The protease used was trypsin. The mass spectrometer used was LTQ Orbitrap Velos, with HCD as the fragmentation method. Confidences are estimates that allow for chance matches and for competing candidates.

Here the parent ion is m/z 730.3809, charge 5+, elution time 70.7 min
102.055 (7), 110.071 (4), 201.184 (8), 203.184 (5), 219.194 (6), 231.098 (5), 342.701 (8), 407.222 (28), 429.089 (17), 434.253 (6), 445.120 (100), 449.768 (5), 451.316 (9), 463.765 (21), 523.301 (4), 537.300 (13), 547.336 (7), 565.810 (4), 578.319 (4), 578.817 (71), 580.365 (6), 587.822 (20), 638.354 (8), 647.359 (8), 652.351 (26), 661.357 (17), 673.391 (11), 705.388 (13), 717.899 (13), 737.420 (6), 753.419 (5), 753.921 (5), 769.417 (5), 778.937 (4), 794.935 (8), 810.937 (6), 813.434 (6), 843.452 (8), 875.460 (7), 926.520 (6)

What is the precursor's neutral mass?
3646.868 Da, where the mass equals 5 times (m/z − 1.00728).

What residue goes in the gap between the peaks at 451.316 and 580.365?
For a gap of 129.049, the match is glutamate (E), with residue mass 129.043.

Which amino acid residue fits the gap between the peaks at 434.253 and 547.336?
Taking the difference yields 113.083, in agreement with leucine or isoleucine (L/I), residue mass 113.084.

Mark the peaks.
y1 +K(+304.21) (451.316); y2 +E (580.365); y9++ (705.388); y10++ +Q (769.417); b1 +(+304.21)-E (434.253); b2 +L (547.336); b3++ +H (342.701); b4 +E (813.434); b4++ (407.222); b5 +I (926.520); b5++ (463.765); b6++ +F (537.300); b7++ +T (587.822); b8++ +F (661.357); b9++ +L (717.899); b10++ +A (753.419); y9-CH4SO++ (673.391); y10-CH4SO++ (737.420); b7-H2O++ (578.817); b8-H2O++ (652.351); b11-H2O++ (794.935); internal-TE (231.098); immonium E (102.055); immonium H (110.071); b10++ isotope (753.921)

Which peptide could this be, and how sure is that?
(+304.21)-ELHEIFTFLATEVEM(+15.99)QGEM(+15.99)INRIEK(+304.21) (confident, 99%)

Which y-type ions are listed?
y1, y2, y9 and y10.

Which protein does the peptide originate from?
Syntaxin-4 (Stx4, Q08850, Rattus norvegicus), residues 219 to 243 (other genes whose proteins hold it: 1).